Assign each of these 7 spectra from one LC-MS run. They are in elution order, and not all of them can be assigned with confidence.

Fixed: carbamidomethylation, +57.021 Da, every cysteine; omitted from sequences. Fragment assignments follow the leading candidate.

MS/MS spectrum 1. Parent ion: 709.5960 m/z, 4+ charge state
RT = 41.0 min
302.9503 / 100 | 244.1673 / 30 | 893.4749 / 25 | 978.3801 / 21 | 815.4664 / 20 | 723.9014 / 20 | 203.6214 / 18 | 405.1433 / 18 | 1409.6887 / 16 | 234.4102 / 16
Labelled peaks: 244.1673 y2 +PK, 978.3801 y9, 723.9014 b13++, 893.4749 b16++ +PLE
Best candidate: VTQQEKTPPPRPSPLEAGSDGCEEPK via the M+1 peak, probability 60%

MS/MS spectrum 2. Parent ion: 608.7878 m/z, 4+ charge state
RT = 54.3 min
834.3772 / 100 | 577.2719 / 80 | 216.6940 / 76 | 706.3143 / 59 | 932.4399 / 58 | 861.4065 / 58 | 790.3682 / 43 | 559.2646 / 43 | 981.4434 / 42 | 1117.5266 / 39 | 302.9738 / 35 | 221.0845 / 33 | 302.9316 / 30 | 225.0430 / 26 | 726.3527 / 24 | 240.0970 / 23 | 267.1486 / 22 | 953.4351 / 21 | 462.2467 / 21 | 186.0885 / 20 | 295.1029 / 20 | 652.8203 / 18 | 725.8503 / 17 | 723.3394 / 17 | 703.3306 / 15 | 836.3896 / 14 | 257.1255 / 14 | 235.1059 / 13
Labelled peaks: 703.3306 y7, 790.3682 y8 +S, 861.4065 y9 +A, 932.4399 y10 +A, 1117.5266 y12 +GQ, 559.2646 y12++, 725.8503 y15++ +FSV, 462.2467 b4, 577.2719 b5 +D, 706.3143 b6 +E, 834.3772 b7 +Q, 981.4434 b8 +F, 186.0885 internal-GQ, 235.1059 internal-FS, 257.1255 internal-GQA, 726.3527 y15++ M+1
Best candidate: RFSADEQFFSVGQAASSSAHSSK via the M+1 peak, probability 90%

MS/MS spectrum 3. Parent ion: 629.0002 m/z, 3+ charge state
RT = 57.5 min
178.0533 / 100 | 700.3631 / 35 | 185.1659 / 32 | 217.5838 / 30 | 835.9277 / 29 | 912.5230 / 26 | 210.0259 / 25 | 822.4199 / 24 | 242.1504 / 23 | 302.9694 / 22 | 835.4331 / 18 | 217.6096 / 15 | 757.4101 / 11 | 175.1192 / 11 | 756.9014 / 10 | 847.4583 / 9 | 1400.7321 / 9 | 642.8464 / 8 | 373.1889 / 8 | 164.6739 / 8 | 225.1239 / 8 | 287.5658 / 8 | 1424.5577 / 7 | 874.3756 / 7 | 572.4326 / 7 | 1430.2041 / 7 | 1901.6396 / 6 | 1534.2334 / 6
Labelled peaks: 175.1192 y1 +R, 912.5230 y8, 642.8464 y12++, 700.3631 y13++ +N[+0.9840], 756.9014 y14++ +I, 822.4199 y15++ +M, 242.1504 b2 +IQ, 373.1889 b3 +M, 225.1239 b2-NH3, 757.4101 y14++ M+1
Best candidate: IQMIN[+0.9840]GSDLPKVSTQPR, probability 90%

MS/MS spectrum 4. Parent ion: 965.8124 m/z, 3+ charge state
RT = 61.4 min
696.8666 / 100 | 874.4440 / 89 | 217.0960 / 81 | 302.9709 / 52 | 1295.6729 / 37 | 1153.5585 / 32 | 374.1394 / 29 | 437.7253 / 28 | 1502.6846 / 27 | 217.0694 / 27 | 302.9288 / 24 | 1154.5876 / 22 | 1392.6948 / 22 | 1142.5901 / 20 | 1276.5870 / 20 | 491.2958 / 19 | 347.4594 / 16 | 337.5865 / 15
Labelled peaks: 874.4440 y8, 437.7253 y8++, 1295.6729 y13, 696.8666 y14++ +P, 1276.5870 b12, 1502.6846 b14 +PE
Best candidate: MKETIQGTGSWGPEPPGPGIPPAYSSPR via the M+1 peak, probability 60%

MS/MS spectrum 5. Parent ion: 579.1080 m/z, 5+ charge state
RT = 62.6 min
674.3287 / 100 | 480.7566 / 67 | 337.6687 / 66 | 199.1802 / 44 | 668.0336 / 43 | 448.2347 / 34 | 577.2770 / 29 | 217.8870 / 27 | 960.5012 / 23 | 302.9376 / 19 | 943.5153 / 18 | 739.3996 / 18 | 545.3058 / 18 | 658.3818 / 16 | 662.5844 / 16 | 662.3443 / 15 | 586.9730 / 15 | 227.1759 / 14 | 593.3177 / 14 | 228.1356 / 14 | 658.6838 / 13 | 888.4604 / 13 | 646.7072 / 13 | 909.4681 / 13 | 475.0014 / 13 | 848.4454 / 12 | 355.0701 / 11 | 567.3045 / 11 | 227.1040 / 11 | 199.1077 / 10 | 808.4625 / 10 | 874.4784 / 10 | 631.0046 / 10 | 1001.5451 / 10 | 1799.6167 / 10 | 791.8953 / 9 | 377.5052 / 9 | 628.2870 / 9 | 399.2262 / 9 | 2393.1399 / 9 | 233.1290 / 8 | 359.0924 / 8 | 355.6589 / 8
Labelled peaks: 448.2347 y3 +CLR, 577.2770 y4 +E, 674.3287 y5 +P, 337.6687 y5++, 791.8953 y13++, 848.4454 y14++ +L, 888.4604 y22+++, 227.1759 b2 +LI, 1001.5451 b17++, 668.0336 b17+++, 739.3996 b19+++ +VD, 960.5012 y16-NH3++, 199.1802 a2, 199.1077 internal-PE-CO, 227.1040 internal-PE, 228.1356 internal-LN
Best candidate: LIQDHM[+15.9949]AKLQLNLRPVDVDPECLR via the M+2 peak, probability 90%

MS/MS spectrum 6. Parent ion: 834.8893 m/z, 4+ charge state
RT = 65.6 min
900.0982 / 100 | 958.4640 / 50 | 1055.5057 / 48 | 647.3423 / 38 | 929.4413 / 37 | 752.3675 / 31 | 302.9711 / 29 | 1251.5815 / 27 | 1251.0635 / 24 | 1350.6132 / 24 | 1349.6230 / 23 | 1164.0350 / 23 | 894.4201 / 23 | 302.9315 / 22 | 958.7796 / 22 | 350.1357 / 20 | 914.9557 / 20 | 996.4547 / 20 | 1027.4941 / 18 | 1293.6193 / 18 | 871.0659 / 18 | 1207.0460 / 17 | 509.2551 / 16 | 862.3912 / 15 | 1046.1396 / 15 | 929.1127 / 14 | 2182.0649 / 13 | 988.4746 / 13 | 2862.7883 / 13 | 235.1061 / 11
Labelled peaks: 647.3423 y11++, 914.9557 y16++, 958.4640 y17++ +S, 1055.5057 y19++ +GH, 1207.0460 y22++ +STD, 1349.6230 y25++ +PTS, 900.0982 y25+++, 929.1127 y26+++ +S, 996.4547 y28+++ +DS, 235.1061 internal-SF, 350.1357 internal-SFD, 929.4413 y26+++ M+1
Best candidate: LSFDSSPTSSTDGHSSYGLDSGFCTISRLPR via the M+2 peak, probability 90%

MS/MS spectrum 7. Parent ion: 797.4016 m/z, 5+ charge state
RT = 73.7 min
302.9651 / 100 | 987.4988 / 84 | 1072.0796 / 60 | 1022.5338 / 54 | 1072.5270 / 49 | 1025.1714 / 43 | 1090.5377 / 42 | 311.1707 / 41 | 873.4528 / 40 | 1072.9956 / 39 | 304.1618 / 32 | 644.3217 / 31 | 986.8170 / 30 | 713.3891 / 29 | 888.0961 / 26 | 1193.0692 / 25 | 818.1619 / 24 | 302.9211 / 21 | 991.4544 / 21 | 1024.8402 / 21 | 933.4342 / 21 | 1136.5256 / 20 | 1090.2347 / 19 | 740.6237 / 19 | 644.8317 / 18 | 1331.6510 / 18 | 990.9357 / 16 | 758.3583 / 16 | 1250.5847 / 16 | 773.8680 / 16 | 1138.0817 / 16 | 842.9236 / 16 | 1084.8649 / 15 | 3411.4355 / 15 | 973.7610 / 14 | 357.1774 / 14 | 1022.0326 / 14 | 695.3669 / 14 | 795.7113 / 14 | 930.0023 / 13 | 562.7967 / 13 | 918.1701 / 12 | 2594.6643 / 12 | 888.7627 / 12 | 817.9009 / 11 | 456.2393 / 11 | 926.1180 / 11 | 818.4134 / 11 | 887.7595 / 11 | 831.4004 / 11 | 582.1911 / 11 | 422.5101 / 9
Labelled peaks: 304.1618 y2 +ER, 562.7967 y9++, 644.3217 y10++ +Y, 773.8680 y12++ +CV, 831.4004 y13++ +D, 933.4342 y15++ +GF, 990.9357 y16++ +D, 1136.5256 y18++ +KY, 1193.0692 y19++ +I, 795.7113 y19+++, 887.7595 y21+++ +YL, 986.8170 y24+++ +PSL, 1025.1714 y25+++ +N[+0.9840], 1090.5377 y27+++ +PV, 713.3891 b7, 695.3669 b7-H2O, 357.1774 internal-LDQ, 888.0961 y21+++ M+1
Best candidate: GTVLDQVPVN[+0.9840]PSLYLIKYDGFDCVYGLELHRDER via the M+1 peak, probability 55%; alternatively GTVLDQVPVNPSLYLIKYDGFDCVYGLELHRDER via the M+2 peak, probability 30%
Deamidation and a 13C precursor both add about 1 Da.

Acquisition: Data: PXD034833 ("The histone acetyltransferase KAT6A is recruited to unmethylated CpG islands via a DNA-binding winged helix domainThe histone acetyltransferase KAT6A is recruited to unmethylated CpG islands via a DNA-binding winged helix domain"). Sample origin: Homo sapiens. Affinity purification–mass spectrometry to identify interaction partners of the histone acetyltransferase KAT6A. FLAG-HA-tagged wild-type KAT6A, a winged helix WH1 KQ-AA DNA-binding mutant and a FLAG-HA-GFP control were stably expressed in HEK293 cells and immunoprecipitated, in biological triplicates. Digest: trypsin. Spectra from Q Exactive HF, fragmentation method HCD.